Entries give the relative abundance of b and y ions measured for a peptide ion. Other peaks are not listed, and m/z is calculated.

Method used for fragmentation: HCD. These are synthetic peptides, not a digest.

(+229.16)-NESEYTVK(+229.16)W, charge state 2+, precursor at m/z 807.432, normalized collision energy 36
344.213 370 b1
473.256 529 b2
560.288 340 b3
562.355 779 y2
661.423 190 y3
689.330 739 b4
705.387 509 b8^2
762.471 370 y4
852.394 719 b5
953.441 999 b6
1052.510 669 b7
1054.577 160 y6
1141.609 220 y7
1270.652 210 y8

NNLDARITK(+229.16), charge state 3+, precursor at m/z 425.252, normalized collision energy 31
229.093 110 b2
239.165 10 y2^2
342.177 20 b3
373.758 60 y4^2
376.276 170 y1
409.276 999 y5^2
466.790 789 y6^2
477.323 150 y2
523.332 380 y7^2
580.353 210 y8^2
590.407 70 y3

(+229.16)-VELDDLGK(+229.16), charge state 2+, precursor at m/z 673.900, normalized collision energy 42
329.239 809 b1
376.276 350 y1
433.297 589 y2
458.281 859 b2
546.381 709 y3
571.365 160 b3
661.408 440 y4
686.392 430 b4
776.435 230 y5
801.419 999 b5
889.519 160 y6
914.503 180 b6
971.525 70 b7
1018.562 210 y7

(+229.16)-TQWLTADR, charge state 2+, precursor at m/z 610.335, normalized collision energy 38
175.119 999 y1
290.146 40 y2
331.218 200 b1
361.183 60 y3
459.276 320 b2
462.231 90 y4
575.315 100 y5
645.356 360 b3
758.440 210 b4
761.394 120 y6
859.488 130 b5
889.453 110 y7
930.525 50 b6
1045.552 230 b7

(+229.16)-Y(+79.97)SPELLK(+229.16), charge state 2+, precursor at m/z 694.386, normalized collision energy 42
376.276 999 y1
414.773 10 y5^2
473.200 619 b1
489.360 390 y2
560.232 350 b2
602.444 230 y3
657.285 20 b3
731.486 40 y4
786.327 340 b4
828.539 200 y5
899.411 180 b5
915.571 100 y6
1012.495 80 b6

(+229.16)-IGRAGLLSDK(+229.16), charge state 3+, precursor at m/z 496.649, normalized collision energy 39
278.692 207 b3^2
289.671 17 y3^2
342.721 86 b5^2
343.254 121 b1
376.276 879 y1
399.263 121 b6^2
400.276 69 b2
455.805 103 b7^2
491.303 379 y2
499.321 69 b8^2
544.835 17 y8^2
556.835 758 b9^2
573.346 172 y9^2
578.335 999 y3
691.419 327 y4
797.519 34 b6
804.503 34 y5
861.524 69 y6
910.604 17 b7
932.561 69 y7
1112.662 34 b9

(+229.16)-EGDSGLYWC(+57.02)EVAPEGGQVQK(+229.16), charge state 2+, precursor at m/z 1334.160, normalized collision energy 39
359.213 270 b1
376.276 629 y1
416.234 90 b2
504.334 549 y2
531.261 999 b3
603.403 320 y3
618.293 180 b4
675.315 410 b5
731.461 80 y4
788.399 559 b6
845.504 350 y6
951.462 519 b7
974.547 50 y7
1071.600 739 y8
1137.541 130 b8
1142.637 260 y9
1241.705 70 y10
1297.572 80 b9
1370.748 40 y11
1426.615 190 b10
1525.683 90 b11
1530.778 40 y12
1596.720 60 b12
1716.858 10 y13

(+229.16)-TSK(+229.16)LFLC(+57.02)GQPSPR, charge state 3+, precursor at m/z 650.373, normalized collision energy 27
175.119 210 y1
272.172 160 y2
331.218 270 b1
388.258 260 b3^2
418.250 50 b2
444.800 559 b4^2
456.257 509 y4
518.334 849 b5^2
574.876 869 b6^2
584.315 70 y5
654.891 350 b7^2
683.402 260 b8^2
747.431 999 b9^2
801.367 360 y7
809.951 220 y12^2
839.474 320 b11^2
914.451 210 y8
1061.520 80 y9

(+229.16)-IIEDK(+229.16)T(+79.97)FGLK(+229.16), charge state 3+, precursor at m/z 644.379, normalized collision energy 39
343.254 999 b1
376.276 869 y1
456.338 300 b2
489.360 260 y2
529.337 240 b5^2
546.381 460 y3
585.381 210 b3
693.450 380 y4
700.408 669 b4